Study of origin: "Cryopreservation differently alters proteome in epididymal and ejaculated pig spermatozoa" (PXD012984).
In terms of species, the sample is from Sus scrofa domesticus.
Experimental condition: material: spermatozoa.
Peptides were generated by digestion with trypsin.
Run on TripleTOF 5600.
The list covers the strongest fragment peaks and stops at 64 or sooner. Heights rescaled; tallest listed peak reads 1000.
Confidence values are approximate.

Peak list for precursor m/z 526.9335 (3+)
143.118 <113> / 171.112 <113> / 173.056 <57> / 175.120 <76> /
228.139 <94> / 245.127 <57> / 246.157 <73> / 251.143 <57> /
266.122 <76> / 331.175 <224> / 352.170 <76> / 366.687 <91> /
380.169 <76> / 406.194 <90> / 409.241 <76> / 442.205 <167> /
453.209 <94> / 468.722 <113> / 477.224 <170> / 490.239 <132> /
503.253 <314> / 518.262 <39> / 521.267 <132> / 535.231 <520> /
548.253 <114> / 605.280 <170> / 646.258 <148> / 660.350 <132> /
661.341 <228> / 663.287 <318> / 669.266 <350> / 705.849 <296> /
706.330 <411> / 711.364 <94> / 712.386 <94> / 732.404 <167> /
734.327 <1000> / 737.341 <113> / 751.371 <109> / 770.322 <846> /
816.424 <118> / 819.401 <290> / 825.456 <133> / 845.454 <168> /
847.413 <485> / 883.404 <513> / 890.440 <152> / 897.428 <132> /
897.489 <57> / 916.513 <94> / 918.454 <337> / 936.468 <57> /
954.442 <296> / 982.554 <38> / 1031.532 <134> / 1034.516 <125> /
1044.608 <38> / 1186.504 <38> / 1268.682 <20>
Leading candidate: APNAGHLAIAQC[Carbamidomethyl]EAR
Confidence: confident, 99%
Modified residues: carbamidomethylation on C12
Calculated monoisotopic mass: 1577.7733 Da
Cleavages seen: 10 of 14
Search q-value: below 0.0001
Peak identities: 175.120: y1; 246.157: y2; 266.122: b6-NH3(2+); 331.175: b7(2+); 366.687: b8(2+); 380.169: internal NAGH; 477.224: internal PNAGH; 503.253: y14(3+); 535.231: y4; 548.253: b6; 646.258: y5-NH3; 661.341: b7; 663.287: y5; 705.849: y13(2+); 734.327: y6; 845.454: b9; 847.413: y7; 916.513: b10; 918.454: y8; 1031.532: y9